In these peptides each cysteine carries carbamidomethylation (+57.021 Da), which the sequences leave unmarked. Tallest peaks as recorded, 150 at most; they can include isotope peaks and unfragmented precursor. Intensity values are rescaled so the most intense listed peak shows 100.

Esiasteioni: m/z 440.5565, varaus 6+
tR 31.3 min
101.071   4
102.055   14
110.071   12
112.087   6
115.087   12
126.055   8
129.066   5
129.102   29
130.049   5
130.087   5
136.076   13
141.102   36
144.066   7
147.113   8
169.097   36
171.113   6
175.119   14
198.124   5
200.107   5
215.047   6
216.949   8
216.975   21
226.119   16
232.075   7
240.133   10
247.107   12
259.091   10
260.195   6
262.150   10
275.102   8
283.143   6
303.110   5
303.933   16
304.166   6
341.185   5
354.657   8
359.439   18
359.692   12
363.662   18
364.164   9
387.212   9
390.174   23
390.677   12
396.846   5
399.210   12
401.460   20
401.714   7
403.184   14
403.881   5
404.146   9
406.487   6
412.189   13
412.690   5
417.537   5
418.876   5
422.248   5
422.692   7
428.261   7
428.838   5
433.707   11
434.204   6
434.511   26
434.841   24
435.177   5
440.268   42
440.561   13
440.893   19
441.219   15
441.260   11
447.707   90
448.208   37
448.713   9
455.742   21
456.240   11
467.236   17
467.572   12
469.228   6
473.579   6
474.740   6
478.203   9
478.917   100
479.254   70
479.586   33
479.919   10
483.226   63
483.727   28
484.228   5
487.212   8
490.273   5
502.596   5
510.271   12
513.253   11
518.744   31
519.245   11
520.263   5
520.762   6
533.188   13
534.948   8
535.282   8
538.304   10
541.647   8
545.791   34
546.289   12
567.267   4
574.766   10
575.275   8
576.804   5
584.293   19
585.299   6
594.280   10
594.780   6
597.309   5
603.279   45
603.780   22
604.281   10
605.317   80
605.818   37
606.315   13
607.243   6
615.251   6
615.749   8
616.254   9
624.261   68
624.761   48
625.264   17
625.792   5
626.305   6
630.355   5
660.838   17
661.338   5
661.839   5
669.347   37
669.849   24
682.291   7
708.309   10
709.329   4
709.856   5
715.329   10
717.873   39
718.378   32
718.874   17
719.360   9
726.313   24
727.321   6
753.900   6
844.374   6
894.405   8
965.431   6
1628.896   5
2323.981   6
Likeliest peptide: HRDDTTPAAAPAPQGLEHGKRPCR - very strong, 99%
Calculated mass: 2637.2942 Da; Error: +0.4 ppm; Cleavages seen: 14 of 23; Protein match: FAD-linked sulfhydryl oxidase ALR (Gfer, P56213); Residues: 42-65; Organism: Mus musculus; Precursor neutral mass: 2637.295 Da; Order not shown by the fragments: H1-T6, G19-C23
Explained peaks: 478.917: y12+++; 447.707: b8++; 605.317: y10++; 479.254: y12+++ M+1; 483.226: b9++; 717.873: y12++; 669.347: y11++; 605.818: y10++ M+1; 448.208: b8++ M+1; 169.097: int PA; 141.102: int PA-CO; 479.586: y12+++ M+2; 718.378: y12++ M+1; 518.744: b10++; 483.727: b9++ M+1; 669.849: y11++ M+1; 726.313: b6; 455.742: y7++; 363.662: b6++; 718.874: y12++ M+2; 660.838: y11-NH3++; 226.119: int PQ; 102.055: Imm-E; 175.119: y1; 403.184: b7-H2O++; 606.315: y10++ M+2; 412.189: b7++; 110.071: Imm-H; 519.245: b10++ M+1; 456.240: y7++ M+1; 240.133: int PAA; 708.309: b6-H2O; 479.919: y12+++ M+3; 594.280: b12-NH3++; 364.164: b6++ M+1; 387.212: y6++; 448.713: b8++ M+2; 354.657: b6-H2O++; 534.948: y14+++; 535.282: y14+++ M+1; 894.405: b8; 594.780: b12-NH3++ M+1; 727.321: b6 M+1; 304.166: y7+++; 171.113: int GL; 112.087: Imm-R-NH3; 520.762: y8++ M+1; 341.185: int TPAA; 661.839: y11-NH3++ M+2; 661.338: y11-NH3++ M+1; 502.596: y13+++; 484.228: b9++ M+2; 576.804: y9++; 403.881: y10+++; 412.690: b7++ M+1; 520.263: y8++; 198.124: int PQ-CO; 101.071: Imm-Q; 567.267: b11++

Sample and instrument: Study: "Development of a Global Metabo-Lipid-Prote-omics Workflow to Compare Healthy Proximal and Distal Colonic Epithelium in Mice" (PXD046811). In terms of species, the sample is from Mus musculus. Sample details: genotype: wild type; health: healthy. Enzyme used for proteolysis: trypsin. Acquisition: HCD on Q Exactive HF-X.